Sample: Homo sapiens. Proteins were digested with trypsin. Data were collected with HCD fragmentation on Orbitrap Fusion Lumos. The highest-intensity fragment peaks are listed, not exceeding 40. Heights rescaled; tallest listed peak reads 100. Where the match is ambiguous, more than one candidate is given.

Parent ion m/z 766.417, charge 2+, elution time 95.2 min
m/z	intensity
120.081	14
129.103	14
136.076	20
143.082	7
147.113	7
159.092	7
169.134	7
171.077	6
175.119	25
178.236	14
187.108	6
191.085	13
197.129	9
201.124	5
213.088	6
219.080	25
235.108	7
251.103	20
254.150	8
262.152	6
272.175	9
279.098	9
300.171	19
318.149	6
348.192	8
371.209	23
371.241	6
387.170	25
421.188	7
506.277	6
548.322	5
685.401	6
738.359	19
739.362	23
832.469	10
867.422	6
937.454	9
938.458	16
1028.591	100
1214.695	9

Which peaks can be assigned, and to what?
y1 +R 175.12
y3 +PV 371.24
y6 +SQV 685.40
y7 +F 832.47
y9 +PV 1028.59
y11 +SV 1214.70
b2 +SM 219.08
b3 +V 318.15
b4-H2O 387.17
a2 191.09
internal VP-CO 169.13
internal VS 187.11
internal VP 197.13
internal FS 235.11
imm F 120.08

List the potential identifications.
SMVSVPVFSQVPVR (confidence 99%)

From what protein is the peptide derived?
Interleukin-17B (IL17B, Q9UHF5), residues 137 to 150.